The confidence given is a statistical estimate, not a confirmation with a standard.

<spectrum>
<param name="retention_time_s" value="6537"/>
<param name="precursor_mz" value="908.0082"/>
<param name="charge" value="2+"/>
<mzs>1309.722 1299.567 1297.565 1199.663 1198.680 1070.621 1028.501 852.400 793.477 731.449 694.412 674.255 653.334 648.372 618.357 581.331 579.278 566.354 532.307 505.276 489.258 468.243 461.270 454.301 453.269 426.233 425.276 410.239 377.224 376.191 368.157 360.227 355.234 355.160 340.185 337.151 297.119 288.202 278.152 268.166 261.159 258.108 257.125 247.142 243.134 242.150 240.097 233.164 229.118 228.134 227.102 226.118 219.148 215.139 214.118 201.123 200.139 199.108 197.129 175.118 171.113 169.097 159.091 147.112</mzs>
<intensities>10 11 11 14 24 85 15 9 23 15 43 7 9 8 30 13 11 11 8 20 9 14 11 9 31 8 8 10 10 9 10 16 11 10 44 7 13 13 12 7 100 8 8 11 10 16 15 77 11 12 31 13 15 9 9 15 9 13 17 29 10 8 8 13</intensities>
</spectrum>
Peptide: IFVEQGAPEIILQVMK
Conf.: firm
Other possibilities: none found
Modified residues: none
Calculated monoisotopic mass: 1814.0012 Da
Explained intensity: 54%
Bonds covered: 10 of 15
Protein: Armadillo repeat-containing protein 6 (g.28101, A0A1B6GV47)
Protein positions: 363-378
Precursor neutral mass: 1814.002 Da
Order not shown by the fragments: I1-F2, E4-Q5, G6-A7, P8-I10
Identified fragments:
y1 147.112
y2 278.152
y3 377.224
y4 505.276
y5 618.357
y6 731.449
y9 1070.621
y11 1198.680
b2 261.159
b3 360.227
y12-17 1309.722
a2 233.164
int. GAP 226.118
int. QGA 257.125
int. PEI 340.185
int. GAPE 355.160
int. ILQ 355.234
int. PEII 453.269
int. ILQV 454.301
int. PEIIL 566.354
int. PEIILQ 694.412

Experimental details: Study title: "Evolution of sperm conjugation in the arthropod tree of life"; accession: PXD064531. Sample details: organism: Cuerna striata; material: spermatostyles (pooled from several males); extract: SDS-PAGE gel slice, in-gel tryptic digest; fraction: gel slice 2. Digestion of the proteins employed trypsin. The peptides were measured on Orbitrap Fusion Lumos.